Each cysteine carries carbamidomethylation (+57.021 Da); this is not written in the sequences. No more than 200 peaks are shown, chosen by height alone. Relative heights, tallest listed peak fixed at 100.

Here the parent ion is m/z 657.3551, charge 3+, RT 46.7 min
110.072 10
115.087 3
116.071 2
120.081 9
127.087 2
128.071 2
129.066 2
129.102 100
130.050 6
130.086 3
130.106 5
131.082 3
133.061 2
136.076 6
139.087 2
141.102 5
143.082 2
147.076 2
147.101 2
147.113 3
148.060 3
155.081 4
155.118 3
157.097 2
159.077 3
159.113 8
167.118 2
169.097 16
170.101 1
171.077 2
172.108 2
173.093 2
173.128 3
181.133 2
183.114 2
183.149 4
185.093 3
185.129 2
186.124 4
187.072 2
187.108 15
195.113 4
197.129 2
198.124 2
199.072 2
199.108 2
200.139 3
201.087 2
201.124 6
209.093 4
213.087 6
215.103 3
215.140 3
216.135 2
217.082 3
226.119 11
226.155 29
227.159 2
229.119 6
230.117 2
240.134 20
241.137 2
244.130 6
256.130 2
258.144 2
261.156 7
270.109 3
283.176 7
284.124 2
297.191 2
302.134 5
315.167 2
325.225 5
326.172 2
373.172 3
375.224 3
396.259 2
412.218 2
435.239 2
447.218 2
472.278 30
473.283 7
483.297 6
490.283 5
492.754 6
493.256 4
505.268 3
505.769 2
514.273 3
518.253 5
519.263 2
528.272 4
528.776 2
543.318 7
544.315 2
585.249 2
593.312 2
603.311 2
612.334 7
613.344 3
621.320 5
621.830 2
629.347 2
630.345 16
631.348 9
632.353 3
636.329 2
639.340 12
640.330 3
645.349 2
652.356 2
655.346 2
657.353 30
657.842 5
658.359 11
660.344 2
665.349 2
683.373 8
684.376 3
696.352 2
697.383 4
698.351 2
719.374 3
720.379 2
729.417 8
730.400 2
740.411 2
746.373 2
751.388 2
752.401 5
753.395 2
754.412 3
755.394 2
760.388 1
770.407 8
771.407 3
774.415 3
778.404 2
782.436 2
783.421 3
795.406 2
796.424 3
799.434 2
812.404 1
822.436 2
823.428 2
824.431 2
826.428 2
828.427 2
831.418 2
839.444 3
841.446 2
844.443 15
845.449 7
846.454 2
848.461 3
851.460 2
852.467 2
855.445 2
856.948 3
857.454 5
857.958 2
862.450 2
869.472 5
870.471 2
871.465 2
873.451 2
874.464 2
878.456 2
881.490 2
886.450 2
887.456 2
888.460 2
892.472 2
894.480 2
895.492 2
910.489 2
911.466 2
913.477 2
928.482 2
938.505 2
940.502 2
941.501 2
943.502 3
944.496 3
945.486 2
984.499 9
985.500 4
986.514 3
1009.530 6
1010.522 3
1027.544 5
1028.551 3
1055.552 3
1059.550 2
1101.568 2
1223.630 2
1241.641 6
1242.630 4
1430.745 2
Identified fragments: 148.060 y1 +E; 375.224 y3 +KV; 472.278 y4 +P; 543.318 y5 +A; 630.345 y6 +S; 729.417 y7 +V; 844.443 y8 +D; 943.502 y9 +V; 1101.568 y11 +AS; 1430.745 y14 +SIE; 856.948 y17^2 +PGK; 892.472 y18^2 +A; 187.108 b2 +VS; 258.144 b3 +A; 412.218 b5 +PG; 869.472 b9; 435.239 b9^2; 940.502 b10 +A; 1027.544 b11 +S; 514.273 b11^2; 1241.641 b13 +VD; 621.320 b13^2; 862.450 b18^2; 130.050 y1-H2O; 229.119 y2-H2O; 612.334 y6-H2O; 826.428 y8-H2O; 799.434 y16-H2O^2; 169.097 b2-H2O; 240.134 b3-H2O; 851.460 b9-H2O; 1009.530 b11-H2O; 505.268 b11-H2O^2; 1223.630 b13-H2O; 159.113 a2; 657.353 parent^3; 226.119 int(APG); 256.130 int(SAP); 283.176 int(PGK); 284.124 int(SVD-H2O); 297.191 int(APK); 302.134 int(SVD); 325.225 int(PKV); 373.172 int(ASVD); 396.259 int(APKV); 170.101 b2-H2O 13C; 241.137 b3-H2O 13C; 473.283 y4 13C; 505.769 b11-H2O^2 13C; 631.348 y6 13C; 632.353 y6 13C2; 845.449 y8 13C; 846.454 y8 13C2; 852.467 b9-H2O 13C; 857.454 y17^2 13C; 857.958 y17^2 13C2; 870.471 b9 13C; 941.501 b10 13C; 1028.551 b11 13C
Peptide: VSAPGKSIEASVDVSAPKVE
How sure: 0.99
PTMs: none; Molecular formula: C85H144N22O31; Calculated mass: 1969.0368 Da; Precursor mass error: +3.4 ppm; Intensity explained: 38%; Cleavages seen: 15 of 19; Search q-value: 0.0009; Protein: Protein AHNAK2 (AHNAK2, Q8IVF2); Observed mass: 1969.043 Da; Residues whose order the peaks leave open: V1-S2, P4-G5, S7-E9

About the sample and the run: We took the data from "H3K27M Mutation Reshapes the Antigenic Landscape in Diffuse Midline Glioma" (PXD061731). The sample derives from Homo sapiens. Experimental condition: strain: BT245; material: cells; genotype: H3K27M knockout (mutant H3F3A allele disrupted); health: diffuse midline glioma, H3K27-altered; treatment: untreated; medium: tumour stem medium; extract: HLA class I immunoprecipitation (W6/32). The spectra come from peptides that were not subjected to protease digestion. Instrument: Orbitrap Exploris 480, HCD.